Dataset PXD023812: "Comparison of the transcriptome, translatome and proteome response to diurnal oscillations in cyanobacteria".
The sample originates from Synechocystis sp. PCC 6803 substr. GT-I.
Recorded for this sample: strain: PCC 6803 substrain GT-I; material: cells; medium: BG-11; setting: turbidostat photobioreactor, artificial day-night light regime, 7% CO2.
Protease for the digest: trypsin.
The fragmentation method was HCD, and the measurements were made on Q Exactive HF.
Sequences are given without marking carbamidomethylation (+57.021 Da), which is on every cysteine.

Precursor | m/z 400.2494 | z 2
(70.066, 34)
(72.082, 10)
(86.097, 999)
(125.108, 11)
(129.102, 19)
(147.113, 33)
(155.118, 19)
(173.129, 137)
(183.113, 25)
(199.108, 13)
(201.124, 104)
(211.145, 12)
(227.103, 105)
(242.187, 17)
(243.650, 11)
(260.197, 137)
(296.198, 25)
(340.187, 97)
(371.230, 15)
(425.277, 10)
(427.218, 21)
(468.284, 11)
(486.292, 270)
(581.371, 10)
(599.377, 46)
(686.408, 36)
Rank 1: LSLPEIK
Confidence: 95%
Modifications: none | Formula: C37H66N8O11 | Precursor error: -1.1 ppm | Share of listed intensity explained: 98% | Bond coverage: 5 of 6 | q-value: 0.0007 | Precursor neutral mass: 798.484 Da | Order taken from the database: P4-E5
Annotation:
70.066: imm. P
86.097: imm. L/I
129.102: y1-H2O
147.113: y1
173.129: a2
183.113: b2-H2O
199.108: internal-PE-CO
201.124: b2
211.145: internal-LP
227.103: internal-PE
242.187: y2-H2O
243.650: y4 2+
260.197: y2
296.198: b3-H2O
340.187: internal-LPE
371.230: y3-H2O
427.218: internal-SLPE
468.284: y4-H2O
486.292: y4
581.371: y5-H2O
599.377: y5
686.408: y6